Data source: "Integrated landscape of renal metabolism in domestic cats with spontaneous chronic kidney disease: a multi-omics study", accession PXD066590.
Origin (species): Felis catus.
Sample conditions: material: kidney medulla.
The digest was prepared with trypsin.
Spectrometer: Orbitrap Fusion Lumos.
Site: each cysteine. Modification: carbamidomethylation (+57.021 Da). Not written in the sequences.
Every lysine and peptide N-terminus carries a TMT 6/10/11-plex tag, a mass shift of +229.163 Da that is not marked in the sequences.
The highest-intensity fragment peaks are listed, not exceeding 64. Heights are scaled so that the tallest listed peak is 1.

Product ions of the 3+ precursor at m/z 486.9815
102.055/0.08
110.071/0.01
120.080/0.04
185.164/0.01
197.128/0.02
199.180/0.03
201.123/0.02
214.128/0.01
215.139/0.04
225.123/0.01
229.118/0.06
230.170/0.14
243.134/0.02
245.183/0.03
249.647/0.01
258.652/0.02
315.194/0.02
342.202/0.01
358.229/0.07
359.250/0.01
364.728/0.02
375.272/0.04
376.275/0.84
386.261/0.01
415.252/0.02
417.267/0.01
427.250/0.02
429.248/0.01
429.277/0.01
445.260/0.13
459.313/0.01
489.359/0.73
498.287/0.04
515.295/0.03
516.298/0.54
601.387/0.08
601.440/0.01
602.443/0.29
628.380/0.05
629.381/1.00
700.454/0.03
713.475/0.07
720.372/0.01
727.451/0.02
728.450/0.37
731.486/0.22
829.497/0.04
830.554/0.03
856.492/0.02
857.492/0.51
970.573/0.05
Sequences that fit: {"QSALVELLK": "very high"}
Mods: only the fixed ones; Calculated mass: 1457.9223 Da; Explained intensity: 93%; Backbone bonds with an ion: 8 of 8; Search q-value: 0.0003; Protein match: Albumin (ALB, P49064); Protein positions: 550-558; Organism: Felis catus; Measured neutral mass: 1457.923 Da; Order not shown by the fragments: none
Annotation: {"102.055": "imm. E", "201.123": "int VE-CO", "215.139": "int EL-CO", "225.123": "int EL-H2O", "229.118": "int VE", "230.170": "intact tag", "243.134": "int EL", "245.183": "y2++", "342.202": "int LVE", "358.229": "b1", "359.250": "y1-NH3", "376.275": "y1", "417.267": "a2", "427.250": "b2-H2O", "445.260": "b2", "489.359": "y2", "498.287": "b3-H2O", "516.298": "b3", "601.387": "a4", "602.443": "y3", "629.381": "b4", "700.454": "a5", "713.475": "y4-H2O", "728.450": "b5", "731.486": "y4", "829.497": "a6", "830.554": "y5", "857.492": "b6", "970.573": "b7"}